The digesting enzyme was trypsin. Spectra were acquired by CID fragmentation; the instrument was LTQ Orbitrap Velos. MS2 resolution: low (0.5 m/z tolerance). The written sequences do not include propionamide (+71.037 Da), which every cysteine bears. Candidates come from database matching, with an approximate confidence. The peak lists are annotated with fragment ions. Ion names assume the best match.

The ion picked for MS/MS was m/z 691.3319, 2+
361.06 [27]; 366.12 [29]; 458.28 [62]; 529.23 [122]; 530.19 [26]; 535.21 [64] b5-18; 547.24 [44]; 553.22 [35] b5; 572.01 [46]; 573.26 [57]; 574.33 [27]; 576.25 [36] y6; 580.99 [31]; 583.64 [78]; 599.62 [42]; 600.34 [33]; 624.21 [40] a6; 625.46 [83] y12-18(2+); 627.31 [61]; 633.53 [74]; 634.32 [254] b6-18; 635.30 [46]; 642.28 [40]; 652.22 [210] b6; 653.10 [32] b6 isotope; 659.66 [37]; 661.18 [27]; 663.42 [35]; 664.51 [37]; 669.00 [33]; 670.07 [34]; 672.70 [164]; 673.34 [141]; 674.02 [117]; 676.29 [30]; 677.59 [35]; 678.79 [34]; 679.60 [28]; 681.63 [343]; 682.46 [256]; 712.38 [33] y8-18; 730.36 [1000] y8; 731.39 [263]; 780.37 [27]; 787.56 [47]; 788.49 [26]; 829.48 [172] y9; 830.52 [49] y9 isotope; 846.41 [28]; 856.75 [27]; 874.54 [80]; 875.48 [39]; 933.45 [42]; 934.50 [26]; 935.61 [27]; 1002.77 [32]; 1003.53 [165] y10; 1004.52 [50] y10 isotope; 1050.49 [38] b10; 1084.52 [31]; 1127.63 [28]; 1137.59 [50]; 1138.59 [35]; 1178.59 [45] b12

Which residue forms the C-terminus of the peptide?
Lysine, i.e. K.

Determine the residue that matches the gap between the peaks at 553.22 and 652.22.
The two peaks differ by 99.00; this matches valine (V), residue mass 99.07.

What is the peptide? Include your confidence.
GGTYCVPGPFGAGK (prob. 99%)

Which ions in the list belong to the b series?
b5, b6, b10 and b12.

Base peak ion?
You are looking at y8 at m/z 730.36, which corresponds to the last 8 residues (PGPFGAGK), charge 1+.

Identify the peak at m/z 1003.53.
The ion y10 gives the peak at m/z 1003.53; it corresponds to the last 10 residues (CVPGPFGAGK), charge 1+.

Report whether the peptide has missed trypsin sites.
No site was missed.